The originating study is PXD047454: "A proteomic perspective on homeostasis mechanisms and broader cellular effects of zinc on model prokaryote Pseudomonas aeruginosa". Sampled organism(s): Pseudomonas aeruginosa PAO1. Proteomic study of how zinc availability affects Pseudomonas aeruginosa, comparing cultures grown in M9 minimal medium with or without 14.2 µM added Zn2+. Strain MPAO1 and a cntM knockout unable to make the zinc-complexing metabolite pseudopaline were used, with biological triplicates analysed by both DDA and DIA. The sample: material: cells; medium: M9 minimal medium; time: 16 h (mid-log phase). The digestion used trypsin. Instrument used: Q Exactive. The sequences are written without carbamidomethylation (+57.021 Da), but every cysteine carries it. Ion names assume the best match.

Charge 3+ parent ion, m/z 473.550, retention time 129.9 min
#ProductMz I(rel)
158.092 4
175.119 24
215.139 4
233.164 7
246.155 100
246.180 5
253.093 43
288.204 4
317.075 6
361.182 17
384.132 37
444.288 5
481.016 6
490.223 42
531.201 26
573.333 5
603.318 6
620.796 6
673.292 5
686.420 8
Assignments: 175.119 (y1 +R), 246.155 (y2 +A), 361.182 (y3 +D), 490.223 (y4 +E), 253.093 (b2 +DH), 384.132 (b3 +M), 531.201 (b4 +F), 158.092 (y1-17)
Candidates: {"DHMFLDGLEDAR": 0.99}
Molecular formula: C60H91N17O21S; Calculated mass: 1417.6296 Da; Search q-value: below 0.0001; From protein: Probable acyl-CoA thiolase (PA3925, G3XD40); Protein positions: 141-152; Residues whose order the peaks leave open: D1-H2, L5-L8